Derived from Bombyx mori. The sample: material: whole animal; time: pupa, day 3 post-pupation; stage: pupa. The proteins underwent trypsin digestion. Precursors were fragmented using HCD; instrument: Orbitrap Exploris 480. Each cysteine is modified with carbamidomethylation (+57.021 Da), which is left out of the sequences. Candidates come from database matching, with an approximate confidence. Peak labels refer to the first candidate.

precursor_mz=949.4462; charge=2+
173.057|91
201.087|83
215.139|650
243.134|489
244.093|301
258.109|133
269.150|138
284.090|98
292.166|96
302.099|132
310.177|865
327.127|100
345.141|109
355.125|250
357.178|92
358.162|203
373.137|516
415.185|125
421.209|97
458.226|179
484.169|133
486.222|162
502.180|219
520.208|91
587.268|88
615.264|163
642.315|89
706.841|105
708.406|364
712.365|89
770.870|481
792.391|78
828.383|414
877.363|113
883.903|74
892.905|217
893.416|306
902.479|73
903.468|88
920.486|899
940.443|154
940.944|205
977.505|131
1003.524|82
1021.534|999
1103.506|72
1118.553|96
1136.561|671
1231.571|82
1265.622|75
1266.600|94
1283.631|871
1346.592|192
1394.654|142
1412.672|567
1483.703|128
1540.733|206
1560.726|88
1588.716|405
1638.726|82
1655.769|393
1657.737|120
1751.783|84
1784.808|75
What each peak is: 310.18 = y2+ +YK, 708.41 = y5+ +RLE, 920.49 = y7+ +PD, 1021.53 = y8+ +T, 1136.56 = y9+ +D, 1283.63 = y10+ +F, 642.32 = y10++, 1412.67 = y11+ +E, 706.84 = y11++, 1483.70 = y12+ +A, 1540.73 = y13+ +G, 770.87 = y13++, 1655.77 = y14+ +D, 828.38 = y14++, 1784.81 = y15+ +E, 892.91 = y15++, 243.13 = b2+ +IE, 358.16 = b3+ +D, 415.19 = b4+ +G, 486.22 = b5+ +A, 615.26 = b6+ +E, 877.36 = b8+ +FD, 1346.59 = b12+, 1588.72 = b14+ +LE, 1751.78 = b15+ +Y, 292.17 = y2-H2O+, 421.21 = y3-H2O+, 902.48 = y7-H2O+, 903.47 = y7-NH3+, 1003.52 = y8-H2O+, 1118.55 = y9-H2O+, 1265.62 = y10-H2O+, 1266.60 = y10-NH3+, 1394.65 = y11-H2O+, 1638.73 = y14-NH3+, 883.90 = y15-H2O++, 215.14 = a2+, 458.23 = a5+, 587.27 = a6+, 1560.73 = a14+, 940.44 = p-H2O++, 173.06 = internal-DG, 201.09 = internal-AE, 244.09 = internal-DGA, 258.11 = internal-GAE, 284.09 = internal-EDG-H2O, 302.10 = internal-EDG, 373.14 = internal-EDGA, 940.94 = p-H2O++ isotope
Suggested sequence: IEDGAEFDTPDRLEYK
P(correct): 99%
Modifications: none
Formula: C83H124N20O31
Theoretical neutral mass: 1896.8741 Da
Precursor mass error: +2.0 ppm
Bonds covered: 13 of 15
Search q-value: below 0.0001
Source protein: Farnesoic acid O-methyl transferase domain-containing protein (A0A8R2ALF6)
Protein's organism: Bombyx mori
Measured neutral mass: 1896.878 Da